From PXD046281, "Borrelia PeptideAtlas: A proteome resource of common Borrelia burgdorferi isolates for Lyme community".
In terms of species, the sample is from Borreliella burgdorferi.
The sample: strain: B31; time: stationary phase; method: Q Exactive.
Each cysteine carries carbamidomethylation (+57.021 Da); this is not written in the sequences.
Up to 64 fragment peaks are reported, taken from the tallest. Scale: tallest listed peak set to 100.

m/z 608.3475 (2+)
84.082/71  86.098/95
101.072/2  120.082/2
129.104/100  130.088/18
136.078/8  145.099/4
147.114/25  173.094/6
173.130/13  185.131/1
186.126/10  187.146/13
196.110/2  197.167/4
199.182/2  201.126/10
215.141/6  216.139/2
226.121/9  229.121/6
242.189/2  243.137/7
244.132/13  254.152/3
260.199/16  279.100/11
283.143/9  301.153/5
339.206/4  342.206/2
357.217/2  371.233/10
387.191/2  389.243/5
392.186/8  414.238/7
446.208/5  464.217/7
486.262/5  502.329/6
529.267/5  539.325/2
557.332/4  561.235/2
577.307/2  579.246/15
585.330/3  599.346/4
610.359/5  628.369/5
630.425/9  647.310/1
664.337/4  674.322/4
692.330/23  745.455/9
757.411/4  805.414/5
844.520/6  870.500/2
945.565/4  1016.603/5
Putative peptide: KN(deam)GIEVNAKNK (confidence 98%)
Modifications: deamidation on N2
Formula: C51H90N16O18
Explained intensity: 54%
Bond coverage: 4 of 10
Precursor neutral mass: 1214.680 Da
Ion assignments:
- 84.082: Imm-K-NH3
- 86.098: Imm-L/I
- 129.104: y1-H2O
- 130.088: y1-NH3
- 147.114: y1
- 216.139: a2
- 226.121: b2-H2O
- 244.132: b2
- 283.143: b3-H2O
- 301.153: b3
- 342.206: internal IEV
- 414.238: b4
- 599.346: precursor-H2O^2